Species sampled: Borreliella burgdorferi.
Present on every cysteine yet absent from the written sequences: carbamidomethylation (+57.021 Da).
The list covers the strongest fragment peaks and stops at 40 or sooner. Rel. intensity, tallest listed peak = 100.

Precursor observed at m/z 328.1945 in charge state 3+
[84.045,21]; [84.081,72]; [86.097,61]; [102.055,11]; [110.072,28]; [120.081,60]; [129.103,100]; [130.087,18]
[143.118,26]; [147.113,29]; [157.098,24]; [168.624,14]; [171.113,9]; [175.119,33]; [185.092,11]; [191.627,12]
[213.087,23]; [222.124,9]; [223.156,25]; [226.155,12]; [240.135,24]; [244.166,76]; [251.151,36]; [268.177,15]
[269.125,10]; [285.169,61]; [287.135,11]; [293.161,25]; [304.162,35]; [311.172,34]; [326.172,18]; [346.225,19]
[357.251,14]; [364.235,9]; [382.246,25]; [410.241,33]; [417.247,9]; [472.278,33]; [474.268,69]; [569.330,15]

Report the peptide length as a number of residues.
9 residues in total.

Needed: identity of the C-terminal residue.
R, arginine.

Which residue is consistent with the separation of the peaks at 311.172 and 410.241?
A gap of 99.069 fits valine (V), residue mass 99.068.

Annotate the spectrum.
175.119: y1 +R; 304.162: y2 +E; 417.247: y3 +I; 474.268: y4 +G; 240.135: b2 +[-18.0106]-EK; 311.172: b3 +A; 410.241: b4 +V; 287.135: y2-NH3; 222.124: b2-H2O; 293.161: b3-H2O; 84.045: a1; 382.246: a4; 84.081: imm(K-NH3); 86.097: imm(L/I); 102.055: imm(E)

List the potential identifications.
[-18.0106]-EKAVVGIER
Conf.: 0.99
Close rivals: -